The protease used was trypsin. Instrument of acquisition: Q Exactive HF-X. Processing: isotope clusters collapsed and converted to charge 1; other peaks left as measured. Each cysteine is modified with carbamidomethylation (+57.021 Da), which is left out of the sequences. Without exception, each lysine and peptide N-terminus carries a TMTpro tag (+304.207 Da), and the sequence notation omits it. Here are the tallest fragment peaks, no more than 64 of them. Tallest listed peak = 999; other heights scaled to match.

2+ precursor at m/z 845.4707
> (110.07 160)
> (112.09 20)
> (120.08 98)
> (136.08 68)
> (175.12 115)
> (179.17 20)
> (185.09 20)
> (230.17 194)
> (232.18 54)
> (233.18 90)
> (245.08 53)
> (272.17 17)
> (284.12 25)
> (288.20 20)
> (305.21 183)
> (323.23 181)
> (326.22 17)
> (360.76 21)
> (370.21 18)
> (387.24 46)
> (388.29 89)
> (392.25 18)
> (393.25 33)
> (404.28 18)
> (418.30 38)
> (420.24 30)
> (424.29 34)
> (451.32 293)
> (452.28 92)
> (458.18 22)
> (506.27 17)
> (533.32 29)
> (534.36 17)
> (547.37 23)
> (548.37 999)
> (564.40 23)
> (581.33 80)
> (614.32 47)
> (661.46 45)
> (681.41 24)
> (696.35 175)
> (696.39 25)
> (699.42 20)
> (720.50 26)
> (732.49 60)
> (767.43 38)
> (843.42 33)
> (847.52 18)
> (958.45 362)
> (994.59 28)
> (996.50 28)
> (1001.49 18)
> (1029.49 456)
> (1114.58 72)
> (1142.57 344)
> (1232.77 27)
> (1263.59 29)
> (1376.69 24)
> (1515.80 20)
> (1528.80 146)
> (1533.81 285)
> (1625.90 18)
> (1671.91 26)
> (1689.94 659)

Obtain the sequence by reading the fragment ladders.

The precursor at m/z 845.4707, charge 2+, has a neutral mass of 1688.927 Da.

Here is the y series, read from the C-terminus and starting from water plus a proton (19.018):
y1 451.32: +432.30 = K(+304.21)
y2 548.37: +97.05 = P
y3 661.46: +113.09 = L/I
y4 732.49: +71.03 = A
y5 847.52: +115.03 = D
y6 994.59: +147.07 = F
MH+ - last y ion: 695.34 = an unresolved gap

b series, N-terminal residue first, counted from a proton (1.007):
b1 452.28: +451.27 = F with the terminal +304.21
b2 581.33: +129.05 = E
b3 696.35: +115.02 = D
b4 843.42: +147.07 = F
b5 958.45: +115.03 = D
b6 1029.49: +71.04 = A
b7 1142.57: +113.08 = L/I
What remains between the final b ion and the whole peptide (MH+, less water)? 529.35 = tentatively K(+304.21) + P, order unknown

The matching peptide is FEDFDAIPK; 1688.927 Da is its calculated mass. The ladders do not distinguish L from I.

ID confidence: very strong, 99%
Ions assigned: y(2) (548.37) | precursor (1689.94) | b(6) (1029.49) | b(5) (958.45) | b(7) (1142.57) | y(1) (451.32) | whole tag (305.21) | b(3) (696.35) | imm. F (120.08) | b(1) (452.28) | b(2) (581.33) | a(7) (1114.58) | y(4) (732.49) | internal ED (245.08) | y(3) (661.46) | a(1) (424.29) | b(4) (843.42) | y(6) (994.59) | y(5) (847.52) | a(6) (1001.49)